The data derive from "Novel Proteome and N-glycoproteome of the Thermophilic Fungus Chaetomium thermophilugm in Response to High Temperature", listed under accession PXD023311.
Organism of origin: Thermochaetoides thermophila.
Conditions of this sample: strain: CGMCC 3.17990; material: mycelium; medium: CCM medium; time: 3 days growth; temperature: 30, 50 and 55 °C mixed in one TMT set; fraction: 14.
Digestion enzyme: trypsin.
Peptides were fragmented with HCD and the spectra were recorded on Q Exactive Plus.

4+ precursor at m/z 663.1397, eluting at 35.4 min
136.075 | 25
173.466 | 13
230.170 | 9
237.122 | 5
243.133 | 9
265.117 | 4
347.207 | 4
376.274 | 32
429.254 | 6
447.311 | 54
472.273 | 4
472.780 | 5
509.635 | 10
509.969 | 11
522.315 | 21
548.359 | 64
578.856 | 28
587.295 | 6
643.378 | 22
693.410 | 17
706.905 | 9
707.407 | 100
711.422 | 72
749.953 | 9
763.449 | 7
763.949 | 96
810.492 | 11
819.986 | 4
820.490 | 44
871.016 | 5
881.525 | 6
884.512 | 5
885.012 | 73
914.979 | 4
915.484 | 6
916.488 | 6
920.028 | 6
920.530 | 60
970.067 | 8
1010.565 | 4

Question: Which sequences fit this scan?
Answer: (tmt)-NQDK(tmt)VIEQLLEAVYTAK(tmt)
Match confidence: near certain

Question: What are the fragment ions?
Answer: [(136.075, "imm Y"), (230.170, "whole tag"), (237.122, "int YT-CO"), (243.133, "int IE"), (265.117, "int YT"), (347.207, "y4-H2O++"), (376.274, "y1"), (447.311, "y2"), (472.273, "b2"), (472.780, "b4++"), (522.315, "b5++"), (548.359, "y3"), (578.856, "b6++"), (587.295, "b3"), (643.378, "b7++"), (693.410, "y4-H2O"), (707.407, "b8++"), (711.422, "y4"), (763.949, "b9++"), (810.492, "y5"), (820.490, "b10++"), (881.525, "y6"), (885.012, "b11++"), (920.530, "b12++"), (970.067, "b13++"), (1010.565, "y7")]

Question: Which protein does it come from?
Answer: V-type proton ATPase subunit G (CTHT_0045530, G0S9E2, Chaetomium thermophilum), residues 92 to 108.